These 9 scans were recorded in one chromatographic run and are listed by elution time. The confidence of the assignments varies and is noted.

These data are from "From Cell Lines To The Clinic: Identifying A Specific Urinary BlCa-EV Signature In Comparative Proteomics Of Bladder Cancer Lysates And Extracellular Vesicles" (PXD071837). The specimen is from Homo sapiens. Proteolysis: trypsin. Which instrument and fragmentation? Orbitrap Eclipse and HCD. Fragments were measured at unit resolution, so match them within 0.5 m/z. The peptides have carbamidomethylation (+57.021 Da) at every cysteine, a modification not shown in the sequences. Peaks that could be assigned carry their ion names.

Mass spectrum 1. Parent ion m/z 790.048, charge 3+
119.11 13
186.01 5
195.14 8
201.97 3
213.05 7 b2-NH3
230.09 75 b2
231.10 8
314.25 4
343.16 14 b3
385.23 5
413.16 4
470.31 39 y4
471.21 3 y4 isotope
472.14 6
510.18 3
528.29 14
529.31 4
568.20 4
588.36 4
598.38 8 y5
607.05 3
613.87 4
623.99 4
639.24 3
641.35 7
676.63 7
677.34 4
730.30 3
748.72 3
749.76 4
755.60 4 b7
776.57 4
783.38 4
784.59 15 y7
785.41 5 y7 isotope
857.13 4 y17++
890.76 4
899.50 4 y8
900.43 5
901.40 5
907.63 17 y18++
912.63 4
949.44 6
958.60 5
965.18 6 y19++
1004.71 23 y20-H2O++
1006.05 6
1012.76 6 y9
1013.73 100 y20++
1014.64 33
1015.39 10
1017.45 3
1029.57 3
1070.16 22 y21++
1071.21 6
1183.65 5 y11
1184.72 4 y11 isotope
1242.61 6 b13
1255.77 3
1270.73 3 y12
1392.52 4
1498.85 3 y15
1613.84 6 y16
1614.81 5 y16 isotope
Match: TQIPDTVN[Deamidated]GGNSGNLDGEKPPEK
Chance of being right: 98%
Close rivals: none in contention
Cleavages seen: 15 of 22
Order not shown by the fragments: T1-Q2, G9-N11, G17-E18, P20-K23

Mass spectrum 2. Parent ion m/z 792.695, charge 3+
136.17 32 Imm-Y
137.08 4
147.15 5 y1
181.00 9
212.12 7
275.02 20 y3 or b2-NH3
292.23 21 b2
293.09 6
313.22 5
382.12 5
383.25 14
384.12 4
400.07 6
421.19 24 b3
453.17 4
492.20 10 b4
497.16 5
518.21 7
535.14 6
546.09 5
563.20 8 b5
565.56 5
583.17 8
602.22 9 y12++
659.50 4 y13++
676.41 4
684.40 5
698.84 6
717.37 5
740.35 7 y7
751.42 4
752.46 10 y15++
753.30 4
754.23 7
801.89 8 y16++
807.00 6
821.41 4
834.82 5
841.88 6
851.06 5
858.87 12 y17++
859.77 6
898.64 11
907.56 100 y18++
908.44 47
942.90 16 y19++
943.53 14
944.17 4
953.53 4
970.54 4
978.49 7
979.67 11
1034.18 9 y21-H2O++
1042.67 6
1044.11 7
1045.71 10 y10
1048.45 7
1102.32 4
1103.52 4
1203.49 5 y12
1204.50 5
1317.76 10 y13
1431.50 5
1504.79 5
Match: YQEAAPNVAN[Deamidated]NTGPHAASCFGAK
Chance of being right: 60%
Close rivals: YQEAAPNVANN[Deamidated]TGPHAASCFGAK (prob. 25%); YQEAAPN[Deamidated]VANNTGPHAASCFGAK (prob. 10%)
Too few site-determining ions to place the modification firmly.

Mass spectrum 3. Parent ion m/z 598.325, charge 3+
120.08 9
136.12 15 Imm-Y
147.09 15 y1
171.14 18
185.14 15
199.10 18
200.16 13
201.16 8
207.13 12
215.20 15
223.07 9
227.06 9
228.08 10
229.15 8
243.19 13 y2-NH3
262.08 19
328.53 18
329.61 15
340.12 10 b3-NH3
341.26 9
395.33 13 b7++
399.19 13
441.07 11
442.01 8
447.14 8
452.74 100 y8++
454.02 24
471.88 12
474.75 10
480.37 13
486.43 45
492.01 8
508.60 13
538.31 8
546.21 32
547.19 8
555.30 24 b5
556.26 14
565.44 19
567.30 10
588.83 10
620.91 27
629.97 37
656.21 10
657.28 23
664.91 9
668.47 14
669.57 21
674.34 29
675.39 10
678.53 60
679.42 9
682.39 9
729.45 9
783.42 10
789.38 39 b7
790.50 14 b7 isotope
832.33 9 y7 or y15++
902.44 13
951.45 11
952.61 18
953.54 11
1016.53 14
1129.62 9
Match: Q[Deamidated]ARPTYATAMLQSLLK
Chance of being right: 85%
Close rivals: something else (prob. 15%)
Cleavages seen: 4 of 15
Order not shown by the fragments: Q1-T5, Y6-A7, A9-L15

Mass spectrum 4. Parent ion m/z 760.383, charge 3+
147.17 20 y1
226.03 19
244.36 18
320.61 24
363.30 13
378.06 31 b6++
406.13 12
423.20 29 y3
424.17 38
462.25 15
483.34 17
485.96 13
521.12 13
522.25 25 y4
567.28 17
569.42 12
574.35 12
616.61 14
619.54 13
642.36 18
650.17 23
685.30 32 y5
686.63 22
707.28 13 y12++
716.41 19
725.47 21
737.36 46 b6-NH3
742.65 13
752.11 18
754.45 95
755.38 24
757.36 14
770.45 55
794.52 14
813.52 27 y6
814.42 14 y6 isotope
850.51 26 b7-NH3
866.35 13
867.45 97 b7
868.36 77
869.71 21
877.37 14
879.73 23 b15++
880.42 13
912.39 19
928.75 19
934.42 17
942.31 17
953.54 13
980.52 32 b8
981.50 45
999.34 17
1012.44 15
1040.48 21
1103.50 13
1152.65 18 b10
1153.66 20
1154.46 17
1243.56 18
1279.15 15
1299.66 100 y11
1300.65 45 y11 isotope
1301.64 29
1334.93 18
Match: NPQREEIIGN[Deamidated]GEQQYVYLK
Chance of being right: 90%
Close rivals: none in contention
Cleavages seen: 9 of 18
Order not shown by the fragments: N1-E6, G9-N10, G11-Q13, Y17-L18

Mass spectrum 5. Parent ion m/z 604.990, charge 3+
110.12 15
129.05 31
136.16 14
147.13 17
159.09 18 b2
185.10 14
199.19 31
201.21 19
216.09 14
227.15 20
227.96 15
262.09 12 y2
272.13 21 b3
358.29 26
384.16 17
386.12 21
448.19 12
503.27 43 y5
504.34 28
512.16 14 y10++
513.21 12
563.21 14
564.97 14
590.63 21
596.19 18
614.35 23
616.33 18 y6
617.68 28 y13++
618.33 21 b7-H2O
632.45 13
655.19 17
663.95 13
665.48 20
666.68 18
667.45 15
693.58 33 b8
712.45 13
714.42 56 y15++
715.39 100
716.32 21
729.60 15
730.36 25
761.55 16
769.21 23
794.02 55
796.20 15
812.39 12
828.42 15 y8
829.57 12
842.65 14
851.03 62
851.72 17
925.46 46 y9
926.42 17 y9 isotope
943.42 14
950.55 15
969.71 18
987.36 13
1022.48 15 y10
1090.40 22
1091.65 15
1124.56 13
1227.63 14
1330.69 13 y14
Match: SALLPPGGPPPPDLPGSKD with an M+1 precursor
Chance of being right: 99%
Close rivals: none in contention
Cleavages seen: 12 of 18
Order not shown by the fragments: S1-A2, P12-D13, P15-S17, K18-D19

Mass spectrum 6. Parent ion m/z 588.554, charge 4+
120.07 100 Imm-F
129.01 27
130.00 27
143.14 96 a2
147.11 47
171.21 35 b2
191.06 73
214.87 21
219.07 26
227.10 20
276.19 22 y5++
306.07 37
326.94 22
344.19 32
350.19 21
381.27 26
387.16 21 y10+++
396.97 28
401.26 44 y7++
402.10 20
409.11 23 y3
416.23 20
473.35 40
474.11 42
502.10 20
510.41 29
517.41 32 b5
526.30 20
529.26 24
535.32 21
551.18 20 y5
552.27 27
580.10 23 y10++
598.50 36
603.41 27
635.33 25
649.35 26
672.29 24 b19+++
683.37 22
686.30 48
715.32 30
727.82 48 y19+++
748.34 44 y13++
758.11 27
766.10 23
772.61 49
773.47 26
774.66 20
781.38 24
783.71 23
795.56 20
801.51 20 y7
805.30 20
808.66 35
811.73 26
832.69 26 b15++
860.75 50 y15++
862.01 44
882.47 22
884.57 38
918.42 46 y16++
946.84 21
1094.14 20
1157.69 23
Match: AVAFQNPQTHVIEN[Deamidated]LHAAAYR
Chance of being right: 65%
Close rivals: AVAFQN[Deamidated]PQTHVIENLHAAAYR (prob. 20%); something else (prob. 15%)
Too few site-determining ions to place the modification firmly.

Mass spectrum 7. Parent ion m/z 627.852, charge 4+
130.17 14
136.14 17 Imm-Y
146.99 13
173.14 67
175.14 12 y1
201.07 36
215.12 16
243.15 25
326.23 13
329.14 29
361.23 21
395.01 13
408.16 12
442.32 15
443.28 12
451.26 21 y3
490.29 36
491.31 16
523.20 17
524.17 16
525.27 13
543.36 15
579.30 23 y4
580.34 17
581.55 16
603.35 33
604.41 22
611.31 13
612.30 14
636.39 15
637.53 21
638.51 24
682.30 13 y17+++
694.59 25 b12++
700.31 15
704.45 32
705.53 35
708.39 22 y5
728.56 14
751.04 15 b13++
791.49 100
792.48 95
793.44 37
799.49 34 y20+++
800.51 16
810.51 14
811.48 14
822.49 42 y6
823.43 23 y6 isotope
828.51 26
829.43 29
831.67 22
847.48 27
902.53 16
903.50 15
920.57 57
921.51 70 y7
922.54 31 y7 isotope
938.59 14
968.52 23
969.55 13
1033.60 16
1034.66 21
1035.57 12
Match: IIHTDIKPENILLSVNEQYIR
Chance of being right: 90%
Close rivals: none in contention
Cleavages seen: 10 of 20
Order not shown by the fragments: I2-T4, D5-L12, Y19-I20

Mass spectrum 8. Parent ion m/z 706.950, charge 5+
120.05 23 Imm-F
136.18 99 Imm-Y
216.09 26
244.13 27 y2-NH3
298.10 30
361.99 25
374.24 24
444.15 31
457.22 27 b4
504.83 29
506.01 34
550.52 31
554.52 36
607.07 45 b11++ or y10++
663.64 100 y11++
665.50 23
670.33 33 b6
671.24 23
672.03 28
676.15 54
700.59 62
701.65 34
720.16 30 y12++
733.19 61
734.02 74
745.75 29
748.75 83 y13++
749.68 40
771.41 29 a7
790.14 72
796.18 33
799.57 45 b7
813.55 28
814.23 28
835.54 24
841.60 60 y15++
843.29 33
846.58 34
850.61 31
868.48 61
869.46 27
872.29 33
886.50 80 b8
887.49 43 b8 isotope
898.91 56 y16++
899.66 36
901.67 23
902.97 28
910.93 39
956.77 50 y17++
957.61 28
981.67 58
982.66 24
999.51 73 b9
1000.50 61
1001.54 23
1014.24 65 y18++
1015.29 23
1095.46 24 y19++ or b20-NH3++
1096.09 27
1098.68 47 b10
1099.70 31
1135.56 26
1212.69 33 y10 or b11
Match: FAHTNVESLVNEYDDN[Deamidated]GEGIILFRPSHLTNK
Chance of being right: 95%
Close rivals: none in contention
Cleavages seen: 13 of 30
Order not shown by the fragments: F1-T4, N5-V6, N11-Y13, G17-E18, I21-K31

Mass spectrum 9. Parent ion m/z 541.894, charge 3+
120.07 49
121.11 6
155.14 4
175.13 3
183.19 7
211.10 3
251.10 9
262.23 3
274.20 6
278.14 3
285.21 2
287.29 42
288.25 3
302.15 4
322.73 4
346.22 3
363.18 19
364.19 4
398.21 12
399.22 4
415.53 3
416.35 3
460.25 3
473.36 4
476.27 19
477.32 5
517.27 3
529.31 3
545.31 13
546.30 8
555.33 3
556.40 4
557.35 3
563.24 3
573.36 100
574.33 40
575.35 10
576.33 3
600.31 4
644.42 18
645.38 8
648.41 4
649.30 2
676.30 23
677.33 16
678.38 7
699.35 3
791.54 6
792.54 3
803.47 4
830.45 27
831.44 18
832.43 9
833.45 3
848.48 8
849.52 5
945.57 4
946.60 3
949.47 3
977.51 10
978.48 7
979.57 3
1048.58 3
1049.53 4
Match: no peptide assigned